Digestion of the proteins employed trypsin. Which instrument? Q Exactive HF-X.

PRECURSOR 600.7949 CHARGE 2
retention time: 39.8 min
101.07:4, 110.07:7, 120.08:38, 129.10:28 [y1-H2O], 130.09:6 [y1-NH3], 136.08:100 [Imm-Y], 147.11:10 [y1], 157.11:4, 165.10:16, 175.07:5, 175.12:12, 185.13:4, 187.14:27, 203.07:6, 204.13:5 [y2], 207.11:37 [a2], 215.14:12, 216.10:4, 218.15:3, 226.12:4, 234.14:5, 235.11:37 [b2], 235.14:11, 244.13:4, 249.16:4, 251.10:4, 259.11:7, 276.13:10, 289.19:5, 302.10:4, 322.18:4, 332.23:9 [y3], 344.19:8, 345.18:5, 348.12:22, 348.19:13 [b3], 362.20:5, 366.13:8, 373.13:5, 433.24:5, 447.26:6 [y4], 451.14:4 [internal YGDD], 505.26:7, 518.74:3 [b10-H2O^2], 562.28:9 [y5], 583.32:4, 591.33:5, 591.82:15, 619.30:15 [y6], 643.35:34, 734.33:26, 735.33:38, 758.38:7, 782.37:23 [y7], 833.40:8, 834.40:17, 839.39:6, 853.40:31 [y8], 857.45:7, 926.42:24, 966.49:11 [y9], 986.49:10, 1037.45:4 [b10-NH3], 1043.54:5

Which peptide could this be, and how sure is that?
AYIAYGDDKGK, very strong, 99%

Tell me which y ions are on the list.
y1, y2, y3, y4, y5, y6, y7, y8 and y9.

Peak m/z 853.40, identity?
What appears at m/z 853.40 is y8, namely the last 8 residues (AYGDDKGK), charge 1+.